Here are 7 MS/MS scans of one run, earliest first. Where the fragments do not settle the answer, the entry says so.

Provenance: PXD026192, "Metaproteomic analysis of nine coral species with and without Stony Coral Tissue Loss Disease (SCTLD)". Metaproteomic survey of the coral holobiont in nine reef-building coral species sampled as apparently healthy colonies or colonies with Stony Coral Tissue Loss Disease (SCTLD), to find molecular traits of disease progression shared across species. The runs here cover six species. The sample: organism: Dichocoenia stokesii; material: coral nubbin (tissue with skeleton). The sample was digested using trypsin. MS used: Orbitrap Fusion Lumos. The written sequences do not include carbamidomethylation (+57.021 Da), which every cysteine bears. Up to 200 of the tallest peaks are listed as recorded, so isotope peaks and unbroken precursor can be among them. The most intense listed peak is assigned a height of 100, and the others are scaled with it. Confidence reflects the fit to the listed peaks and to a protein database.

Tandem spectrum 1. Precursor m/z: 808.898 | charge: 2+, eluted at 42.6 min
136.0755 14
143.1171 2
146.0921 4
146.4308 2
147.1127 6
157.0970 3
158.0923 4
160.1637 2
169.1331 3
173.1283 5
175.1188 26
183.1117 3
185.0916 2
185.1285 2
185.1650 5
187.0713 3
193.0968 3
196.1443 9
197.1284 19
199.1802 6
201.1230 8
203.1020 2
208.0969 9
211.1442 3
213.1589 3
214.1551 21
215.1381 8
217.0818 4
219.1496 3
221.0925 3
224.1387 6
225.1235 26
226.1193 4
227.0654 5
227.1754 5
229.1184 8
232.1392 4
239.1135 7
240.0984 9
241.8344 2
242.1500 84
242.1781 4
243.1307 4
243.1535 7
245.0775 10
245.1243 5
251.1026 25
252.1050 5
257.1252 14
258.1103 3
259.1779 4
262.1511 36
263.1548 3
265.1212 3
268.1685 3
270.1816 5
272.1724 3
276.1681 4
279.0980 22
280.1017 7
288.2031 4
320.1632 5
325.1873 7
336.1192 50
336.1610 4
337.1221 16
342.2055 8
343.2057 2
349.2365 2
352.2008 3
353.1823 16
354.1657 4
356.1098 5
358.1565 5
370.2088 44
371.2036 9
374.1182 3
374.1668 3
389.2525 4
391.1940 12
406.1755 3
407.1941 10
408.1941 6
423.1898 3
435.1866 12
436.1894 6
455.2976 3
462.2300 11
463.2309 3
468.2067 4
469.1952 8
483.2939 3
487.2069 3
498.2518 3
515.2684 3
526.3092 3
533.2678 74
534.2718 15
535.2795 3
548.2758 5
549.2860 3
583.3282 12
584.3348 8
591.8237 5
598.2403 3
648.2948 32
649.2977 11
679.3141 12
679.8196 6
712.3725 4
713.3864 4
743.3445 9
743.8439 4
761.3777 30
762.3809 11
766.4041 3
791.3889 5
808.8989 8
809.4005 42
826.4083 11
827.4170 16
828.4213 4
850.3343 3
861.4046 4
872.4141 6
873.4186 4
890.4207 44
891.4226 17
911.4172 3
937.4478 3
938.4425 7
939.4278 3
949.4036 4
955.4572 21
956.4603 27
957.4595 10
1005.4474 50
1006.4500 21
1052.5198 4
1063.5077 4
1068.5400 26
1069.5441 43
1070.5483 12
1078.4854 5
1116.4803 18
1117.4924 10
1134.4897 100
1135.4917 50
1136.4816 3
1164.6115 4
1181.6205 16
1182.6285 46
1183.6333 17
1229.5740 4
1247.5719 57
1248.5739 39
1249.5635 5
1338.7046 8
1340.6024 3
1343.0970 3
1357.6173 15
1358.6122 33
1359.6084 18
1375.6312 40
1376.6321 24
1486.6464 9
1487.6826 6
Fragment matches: 175.1188 = y1+ +R, 288.2031 = y2+ +L, 389.2525 = y3+ +T, 526.3092 = y4+ +H, 583.3282 = y5+ +G, 712.3725 = y6+ +E, 827.4170 = y7+ +N(deam), 956.4603 = y8+ +E, 1069.5441 = y9+ +L, 1182.6285 = y10+ +L, 1338.7046 = y12+ +GV, 279.0980 = b2+ +DY, 336.1192 = b3+ +G, 435.1866 = b4+ +V, 548.2758 = b5+ +L, 158.0923 = y1-NH3+, 938.4425 = y8-H2O+, 939.4278 = y8-NH3+, 1052.5198 = y9-NH3+, 1164.6115 = y10-H2O+, 251.1026 = a2+, 407.1941 = a4+, 808.8989 = parent++, 270.1816 = internal GVL, 320.1632 = internal YGV, 352.2008 = internal HTL, 356.1098 = internal EN(deam)E-H2O, 374.1182 = internal EN(deam)E, 487.2069 = internal LEN(deam)E, 136.0755 = imm(Y), 252.1050 = a2+ isotope, 280.1017 = b2+ isotope, 337.1221 = b3+ isotope, 436.1894 = b4+ isotope, 584.3348 = y5+ isotope, 828.4213 = y7+ isotope, 957.4595 = y8+ isotope, 1070.5483 = y9+ isotope, 1183.6333 = y10+ isotope
Rank 1: DYGVLLEN(deam)EGHTLR (prob. 0.85)
Modifications: deamidation on N8
Elemental formula: C70H109N19O25
Calculated monoisotopic mass: 1615.7842 Da
Intensity explained: 24%
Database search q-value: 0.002

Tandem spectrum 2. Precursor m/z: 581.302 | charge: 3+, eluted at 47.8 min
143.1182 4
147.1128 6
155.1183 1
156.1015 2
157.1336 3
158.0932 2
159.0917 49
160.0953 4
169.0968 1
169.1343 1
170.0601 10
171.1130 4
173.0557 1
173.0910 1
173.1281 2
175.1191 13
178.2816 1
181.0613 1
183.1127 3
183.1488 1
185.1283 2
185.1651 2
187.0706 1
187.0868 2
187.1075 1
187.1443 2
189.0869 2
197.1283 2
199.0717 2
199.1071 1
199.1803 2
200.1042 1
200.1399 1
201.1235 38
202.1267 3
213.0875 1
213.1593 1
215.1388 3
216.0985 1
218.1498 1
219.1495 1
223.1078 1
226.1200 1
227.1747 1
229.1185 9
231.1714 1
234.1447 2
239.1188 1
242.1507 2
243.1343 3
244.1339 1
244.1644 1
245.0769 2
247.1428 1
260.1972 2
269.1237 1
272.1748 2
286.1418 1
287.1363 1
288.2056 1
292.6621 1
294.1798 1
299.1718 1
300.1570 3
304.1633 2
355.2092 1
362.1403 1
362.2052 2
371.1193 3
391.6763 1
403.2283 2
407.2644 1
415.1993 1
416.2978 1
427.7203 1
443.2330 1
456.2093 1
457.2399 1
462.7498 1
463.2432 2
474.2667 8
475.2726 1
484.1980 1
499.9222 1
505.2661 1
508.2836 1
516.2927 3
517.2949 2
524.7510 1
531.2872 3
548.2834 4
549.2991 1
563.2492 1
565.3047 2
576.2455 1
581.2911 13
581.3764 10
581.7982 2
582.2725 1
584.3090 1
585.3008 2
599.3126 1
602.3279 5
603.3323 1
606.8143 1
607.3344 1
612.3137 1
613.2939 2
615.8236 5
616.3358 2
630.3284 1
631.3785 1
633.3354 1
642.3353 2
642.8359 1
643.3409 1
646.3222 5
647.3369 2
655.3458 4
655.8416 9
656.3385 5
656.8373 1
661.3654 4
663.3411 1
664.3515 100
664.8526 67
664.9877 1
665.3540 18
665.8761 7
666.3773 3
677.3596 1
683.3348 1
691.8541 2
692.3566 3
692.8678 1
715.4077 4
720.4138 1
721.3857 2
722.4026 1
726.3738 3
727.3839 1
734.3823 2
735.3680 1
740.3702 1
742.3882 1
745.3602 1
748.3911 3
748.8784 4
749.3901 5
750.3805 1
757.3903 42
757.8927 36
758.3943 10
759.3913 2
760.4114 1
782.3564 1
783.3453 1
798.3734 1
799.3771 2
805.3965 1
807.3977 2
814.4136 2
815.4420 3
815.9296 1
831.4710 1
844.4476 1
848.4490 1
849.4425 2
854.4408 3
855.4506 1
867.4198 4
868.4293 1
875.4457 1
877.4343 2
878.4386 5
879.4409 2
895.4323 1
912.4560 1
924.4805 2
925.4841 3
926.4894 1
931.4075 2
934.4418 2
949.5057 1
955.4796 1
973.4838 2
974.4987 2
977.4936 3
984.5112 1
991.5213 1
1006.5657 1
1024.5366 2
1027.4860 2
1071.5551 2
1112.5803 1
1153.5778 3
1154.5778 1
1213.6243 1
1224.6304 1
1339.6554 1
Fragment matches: none
Rank 1: unknown

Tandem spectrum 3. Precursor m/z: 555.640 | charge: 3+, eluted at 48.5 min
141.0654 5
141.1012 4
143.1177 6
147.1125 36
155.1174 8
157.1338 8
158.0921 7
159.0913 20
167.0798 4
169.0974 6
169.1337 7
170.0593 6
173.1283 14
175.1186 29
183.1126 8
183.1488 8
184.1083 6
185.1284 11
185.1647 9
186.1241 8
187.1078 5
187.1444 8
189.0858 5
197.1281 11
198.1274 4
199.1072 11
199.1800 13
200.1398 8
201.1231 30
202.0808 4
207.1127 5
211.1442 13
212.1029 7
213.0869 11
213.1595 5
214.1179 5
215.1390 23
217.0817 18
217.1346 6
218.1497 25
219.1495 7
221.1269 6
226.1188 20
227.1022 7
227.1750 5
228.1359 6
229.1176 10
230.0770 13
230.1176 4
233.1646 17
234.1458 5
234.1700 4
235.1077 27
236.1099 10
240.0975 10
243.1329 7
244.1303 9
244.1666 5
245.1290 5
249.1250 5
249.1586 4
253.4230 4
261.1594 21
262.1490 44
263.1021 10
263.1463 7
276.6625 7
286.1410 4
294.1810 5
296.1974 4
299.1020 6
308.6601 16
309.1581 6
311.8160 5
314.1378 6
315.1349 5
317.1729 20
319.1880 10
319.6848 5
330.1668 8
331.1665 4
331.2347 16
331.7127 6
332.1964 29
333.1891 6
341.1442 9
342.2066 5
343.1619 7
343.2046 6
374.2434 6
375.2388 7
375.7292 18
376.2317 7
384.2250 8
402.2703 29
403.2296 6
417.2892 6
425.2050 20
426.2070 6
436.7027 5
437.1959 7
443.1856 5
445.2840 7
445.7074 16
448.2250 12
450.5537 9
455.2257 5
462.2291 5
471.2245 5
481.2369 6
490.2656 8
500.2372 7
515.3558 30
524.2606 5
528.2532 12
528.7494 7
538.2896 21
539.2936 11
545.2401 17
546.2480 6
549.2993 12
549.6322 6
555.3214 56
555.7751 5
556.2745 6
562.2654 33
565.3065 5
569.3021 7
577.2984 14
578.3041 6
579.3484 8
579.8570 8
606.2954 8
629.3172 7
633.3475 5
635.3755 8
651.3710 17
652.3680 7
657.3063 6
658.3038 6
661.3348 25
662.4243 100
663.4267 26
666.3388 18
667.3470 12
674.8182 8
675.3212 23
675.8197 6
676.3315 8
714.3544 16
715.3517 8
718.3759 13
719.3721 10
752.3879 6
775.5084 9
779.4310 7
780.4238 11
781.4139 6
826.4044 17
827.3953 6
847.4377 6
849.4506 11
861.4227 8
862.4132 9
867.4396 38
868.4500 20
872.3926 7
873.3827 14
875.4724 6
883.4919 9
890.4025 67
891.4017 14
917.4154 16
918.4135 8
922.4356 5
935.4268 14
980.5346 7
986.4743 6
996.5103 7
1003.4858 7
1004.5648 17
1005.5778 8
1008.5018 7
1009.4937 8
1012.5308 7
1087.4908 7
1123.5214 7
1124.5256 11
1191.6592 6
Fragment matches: 147.1125 = y1+ +K, 218.1497 = y2+ +A, 331.2347 = y3+ +I, 402.2703 = y4+ +A, 515.3558 = y5+ +L, 662.4243 = y6+ +F, 331.7127 = y6++, 775.5084 = y7+ +I, 1004.5648 = y9+ +ND, 718.3759 = y13++, 448.2250 = b4+, 562.2654 = b5+ +N, 661.3348 = b6+ +V, 890.4025 = b8+ +ND, 445.7074 = b8++, 1003.4858 = b9+ +I, 200.1398 = y2-H2O+, 201.1231 = y2-NH3+, 384.2250 = b4-CH4SO+, 545.2401 = b5-NH3+, 826.4044 = b8-CH4SO+, 872.3926 = b8-H2O+, 873.3827 = b8-NH3+, 436.7027 = b8-H2O++, 437.1959 = b8-NH3++, 862.4132 = a8+, 332.1964 = internal FLA, 343.1619 = internal NDI, 374.2434 = internal IFL, 443.1856 = internal NVND, 445.2840 = internal IFLA, 546.2480 = b5-NH3+ isotope, 663.4267 = y6+ isotope, 891.4017 = b8+ isotope
Rank 1: KTAM(ox)NVNDIFLAIAK (prob. 0.98)
Modifications: oxidation on M4
Elemental formula: C74H125N19O22S
Calculated monoisotopic mass: 1663.8967 Da
Intensity explained: 31%

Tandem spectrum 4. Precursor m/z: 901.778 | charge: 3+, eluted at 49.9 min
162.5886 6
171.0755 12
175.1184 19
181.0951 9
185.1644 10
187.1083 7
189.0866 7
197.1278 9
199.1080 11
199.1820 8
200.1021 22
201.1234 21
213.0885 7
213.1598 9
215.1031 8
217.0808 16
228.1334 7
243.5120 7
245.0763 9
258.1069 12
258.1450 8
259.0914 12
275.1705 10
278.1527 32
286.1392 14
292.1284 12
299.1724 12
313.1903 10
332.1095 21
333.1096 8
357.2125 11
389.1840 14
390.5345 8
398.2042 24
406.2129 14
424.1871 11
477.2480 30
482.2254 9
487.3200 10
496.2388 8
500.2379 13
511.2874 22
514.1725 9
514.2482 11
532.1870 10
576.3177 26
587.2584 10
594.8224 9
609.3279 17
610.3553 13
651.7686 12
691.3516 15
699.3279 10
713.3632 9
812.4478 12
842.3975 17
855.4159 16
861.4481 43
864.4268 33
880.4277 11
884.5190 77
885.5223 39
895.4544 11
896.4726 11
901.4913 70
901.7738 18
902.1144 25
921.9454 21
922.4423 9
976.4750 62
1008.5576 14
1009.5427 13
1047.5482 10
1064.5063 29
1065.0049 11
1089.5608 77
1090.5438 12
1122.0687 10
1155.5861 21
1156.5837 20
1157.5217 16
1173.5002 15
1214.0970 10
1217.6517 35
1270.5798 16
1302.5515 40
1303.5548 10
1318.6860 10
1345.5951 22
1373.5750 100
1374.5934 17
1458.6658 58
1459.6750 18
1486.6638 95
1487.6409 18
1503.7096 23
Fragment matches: 278.1527 = y2+ +MK, 406.2129 = y3+ +Q, 477.2480 = y4+ +A, 576.3177 = y5+ +V, 691.3516 = y6+ +N(deam), 861.4481 = y8+ +GL, 976.4750 = y9+ +D, 1089.5608 = y10+ +L, 1217.6517 = y11+ +K, 609.3279 = y11++, 217.0808 = b2+ +TD, 332.1095 = b3+ +D, 532.1870 = b5+ +EA, 1173.5002 = b10+, 587.2584 = b10++, 1302.5515 = b11+ +E, 651.7686 = b11++, 1373.5750 = b12+ +A, 1486.6638 = b13+ +I, 864.4268 = b15++ +KL, 921.9454 = b16++ +D, 1064.5063 = b19++ +GLN(deam), 389.1840 = y3-NH3+, 514.1725 = b5-H2O+, 855.4159 = b15-H2O++, 1270.5798 = b23-NH3++, 189.0866 = a2+, 1458.6658 = a13+, 901.7738 = parent+++, 187.1083 = internal N(deam)V-CO, 200.1021 = internal AQ, 215.1031 = internal N(deam)V, 228.1334 = internal VQ, 245.0763 = internal DE, 259.0914 = internal EE, 286.1392 = internal LDG, 299.1724 = internal AVQ, 357.2125 = internal KLD, 333.1096 = b3+ isotope, 902.1144 = parent+++ isotope, 922.4423 = b16++ isotope, 1065.0049 = b19++ isotope, 1303.5548 = b11+ isotope, 1459.6750 = a13+ isotope
Rank 1: TDDEAVQREEEAIKLDGLN(deam)VAQMK (prob. 0.99)
Modifications: deamidation on N19
Elemental formula: C112H187N31O44S
Calculated monoisotopic mass: 2702.3069 Da
Intensity explained: 57%
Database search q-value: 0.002

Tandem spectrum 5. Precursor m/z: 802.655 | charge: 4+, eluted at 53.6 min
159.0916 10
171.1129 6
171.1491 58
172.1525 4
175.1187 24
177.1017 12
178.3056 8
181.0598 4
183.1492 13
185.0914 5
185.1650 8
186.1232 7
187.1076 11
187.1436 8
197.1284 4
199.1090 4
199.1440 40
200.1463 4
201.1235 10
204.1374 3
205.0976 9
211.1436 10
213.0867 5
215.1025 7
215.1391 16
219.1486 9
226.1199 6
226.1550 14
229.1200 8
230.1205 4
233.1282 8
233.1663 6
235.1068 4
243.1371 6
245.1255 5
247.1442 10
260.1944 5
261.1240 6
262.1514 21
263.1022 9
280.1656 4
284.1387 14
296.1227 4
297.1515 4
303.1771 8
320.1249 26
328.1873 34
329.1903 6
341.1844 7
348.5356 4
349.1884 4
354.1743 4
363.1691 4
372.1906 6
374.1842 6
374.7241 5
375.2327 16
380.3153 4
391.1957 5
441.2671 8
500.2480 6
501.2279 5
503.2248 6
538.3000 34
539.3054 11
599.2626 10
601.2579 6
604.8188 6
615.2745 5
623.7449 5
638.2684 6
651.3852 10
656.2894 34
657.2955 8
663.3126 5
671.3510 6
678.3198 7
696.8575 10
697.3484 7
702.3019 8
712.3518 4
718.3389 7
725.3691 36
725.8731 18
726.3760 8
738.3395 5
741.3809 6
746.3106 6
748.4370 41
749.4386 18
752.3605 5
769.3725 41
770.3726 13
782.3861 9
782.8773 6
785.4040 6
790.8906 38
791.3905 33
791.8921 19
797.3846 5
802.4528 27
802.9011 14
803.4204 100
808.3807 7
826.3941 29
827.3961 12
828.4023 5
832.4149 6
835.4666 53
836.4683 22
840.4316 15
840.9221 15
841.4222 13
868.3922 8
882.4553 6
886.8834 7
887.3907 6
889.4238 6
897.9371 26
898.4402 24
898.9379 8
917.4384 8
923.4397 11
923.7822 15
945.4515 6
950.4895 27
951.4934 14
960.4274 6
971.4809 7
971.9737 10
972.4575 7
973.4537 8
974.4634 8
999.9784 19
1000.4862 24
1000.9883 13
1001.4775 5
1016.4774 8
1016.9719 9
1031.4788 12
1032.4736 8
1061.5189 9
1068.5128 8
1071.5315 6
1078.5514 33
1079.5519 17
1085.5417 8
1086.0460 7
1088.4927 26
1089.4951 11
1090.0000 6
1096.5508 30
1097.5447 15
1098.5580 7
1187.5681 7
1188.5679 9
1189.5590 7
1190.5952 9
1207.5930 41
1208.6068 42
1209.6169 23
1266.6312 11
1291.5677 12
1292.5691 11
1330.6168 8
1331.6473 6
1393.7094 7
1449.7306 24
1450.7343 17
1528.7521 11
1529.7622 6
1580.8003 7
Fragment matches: 175.1187 = y1+ +R, 262.1514 = y2+ +S, 375.2327 = y3+ +I, 538.3000 = y4+ +Y, 651.3852 = y5+ +I, 748.4370 = y6+ +P, 374.7241 = y6++, 835.4666 = y7+ +S, 950.4895 = y8+ +N(deam), 1078.5514 = y9+ +Q, 1207.5930 = y10+ +E, 199.1440 = b2+ +VV, 328.1873 = b3+ +E, 441.2671 = b4+ +L, 245.1255 = y2-NH3+, 1061.5189 = y9-NH3+, 741.3809 = b14-H2O++, 171.1491 = a2+, 172.1525 = a2+ isotope, 200.1463 = b2+ isotope, 329.1903 = b3+ isotope, 539.3054 = y4+ isotope, 749.4386 = y6+ isotope, 836.4683 = y7+ isotope, 951.4934 = y8+ isotope, 1079.5519 = y9+ isotope, 1208.6068 = y10+ isotope, 1209.6169 = y10+ 2nd isotope
Rank 1: VVELPKTDEGLGFNVMGGR(cit)EQN(deam)SPIYISR (prob. 0.90)
Modifications: citrullination on R19 and deamidation on N22
Elemental formula: C140H223N37O47S
Calculated monoisotopic mass: 3206.5918 Da
Intensity explained: 29%

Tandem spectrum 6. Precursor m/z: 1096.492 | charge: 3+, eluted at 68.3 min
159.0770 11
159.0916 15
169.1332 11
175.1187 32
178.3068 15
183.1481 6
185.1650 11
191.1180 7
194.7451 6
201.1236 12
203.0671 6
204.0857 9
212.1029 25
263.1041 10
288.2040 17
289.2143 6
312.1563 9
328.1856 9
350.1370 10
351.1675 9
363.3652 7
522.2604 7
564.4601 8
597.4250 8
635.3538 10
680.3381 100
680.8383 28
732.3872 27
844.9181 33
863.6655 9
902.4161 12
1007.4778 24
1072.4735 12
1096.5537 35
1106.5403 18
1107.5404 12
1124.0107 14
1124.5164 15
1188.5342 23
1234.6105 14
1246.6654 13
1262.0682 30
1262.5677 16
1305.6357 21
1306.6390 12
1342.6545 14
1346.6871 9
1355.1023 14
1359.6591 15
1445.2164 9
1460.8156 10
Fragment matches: 175.1187 = y1+ +R, 288.2040 = y2+ +I, 732.3872 = y6+, 1359.6591 = y11+, 680.3381 = y11++, 844.9181 = y14++ +LTD, 1124.0107 = y19++, 1188.5342 = y20++ +E, 1262.0682 = y21++ +F, 1355.1023 = y22++ +W, 1072.4735 = y27+++, 159.0770 = b2+ +AS, 1342.6545 = y11-NH3+, 212.1029 = b3-H2O+, 203.0671 = internal N(deam)S, 312.1563 = internal DPV, 159.0916 = imm(W), 680.8383 = y11++ isotope, 1124.5164 = y19++ isotope, 1262.5677 = y21++ isotope
Rank 1: ASAFNSWFENAEEDLTDPVRCN(deam)SVEEIR at M+1 (prob. 0.85); ASAFN(deam)SWFENAEEDLTDPVRCN(deam)SVEEIR (prob. 0.05)
The extra dalton could be deamidation or an isotope peak.
Modifications: deamidation on N22
Elemental formula: C140H208N38O52S
Calculated monoisotopic mass: 3285.4521 Da
Intensity explained: 56%

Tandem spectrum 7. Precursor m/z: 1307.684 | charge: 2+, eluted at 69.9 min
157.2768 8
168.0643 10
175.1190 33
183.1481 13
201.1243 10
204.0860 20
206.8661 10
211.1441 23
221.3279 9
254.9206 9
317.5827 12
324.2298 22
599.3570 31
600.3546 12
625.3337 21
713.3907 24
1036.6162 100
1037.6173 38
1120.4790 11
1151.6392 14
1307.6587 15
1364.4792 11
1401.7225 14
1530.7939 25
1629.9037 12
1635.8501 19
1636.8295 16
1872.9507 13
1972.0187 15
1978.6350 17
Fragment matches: 175.1190 = y1+ +R, 599.3570 = y5+, 713.3907 = y6+ +N, 1036.6162 = y9+ +PIL, 1151.6392 = y10+ +D, 1401.7225 = y12+ +SY, 1530.7939 = y13+ +E, 1872.9507 = y16+ +QDV, 1972.0187 = y17+ +V, 625.3337 = b6-NH3+, 183.1481 = internal PL-CO, 211.1441 = internal PL, 324.2298 = internal PLL, 600.3546 = y5+ isotope, 1037.6173 = y9+ isotope
Rank 1: FGNPLLVQDVESYDPILNPVLN(deam)R at M+1 (prob. 0.85)
Modifications: deamidation on N22
Elemental formula: C119H185N29O37
Calculated monoisotopic mass: 2612.3486 Da
Intensity explained: 68%